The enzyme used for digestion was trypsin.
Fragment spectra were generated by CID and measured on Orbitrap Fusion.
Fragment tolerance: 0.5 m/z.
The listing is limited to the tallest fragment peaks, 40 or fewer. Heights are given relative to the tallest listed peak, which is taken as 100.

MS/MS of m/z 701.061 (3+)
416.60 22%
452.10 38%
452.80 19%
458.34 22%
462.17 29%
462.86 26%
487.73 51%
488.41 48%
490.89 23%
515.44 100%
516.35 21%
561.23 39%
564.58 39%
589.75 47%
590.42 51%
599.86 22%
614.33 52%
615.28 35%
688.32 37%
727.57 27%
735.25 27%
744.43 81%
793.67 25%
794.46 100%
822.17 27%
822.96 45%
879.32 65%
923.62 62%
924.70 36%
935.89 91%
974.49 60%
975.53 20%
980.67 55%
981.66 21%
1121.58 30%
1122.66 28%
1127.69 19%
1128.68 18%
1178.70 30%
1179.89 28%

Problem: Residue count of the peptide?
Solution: Peptide length = 18 residues.

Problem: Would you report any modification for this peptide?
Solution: Yes, the peptide has a TMT 6/10/11-plex tag on the N-terminus.

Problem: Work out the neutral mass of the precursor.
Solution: M = (m/z − 1.00728) × 3 = 2100.161 Da.

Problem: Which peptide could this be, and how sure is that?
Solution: (tmt)-FDQDPAAFGPVLVGLLGR, probability 99%

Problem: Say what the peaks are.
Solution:
  515.44 y5
  935.89 b16^2
  744.43 b12^2
  879.32 b15^2
  923.62 y9
  974.49 b7
  980.67 y10
  614.33 y6
  589.75 b9^2
  564.58 y11^2
  688.32 b11^2
  924.70 y9+i
  1178.70 b9
  1121.58 b8
  462.17 y9^2
  727.57 y7
  735.25 b4 or b12-H2O^2
  490.89 y10^2
  458.34 y4
  599.86 y12^2
  981.66 y10+i
  516.35 y5+i
  975.53 b7+i
  1127.69 y11

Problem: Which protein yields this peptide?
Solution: Leucine-rich repeat-containing protein 16 (PAPYR_6474, A0ABQ8UF81), residues 947 to 964.

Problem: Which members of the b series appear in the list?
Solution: b7, b8, b9, b11, b12, b15 and b16.

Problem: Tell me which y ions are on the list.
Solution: y4, y5, y6, y7, y9, y10, y11 and y12.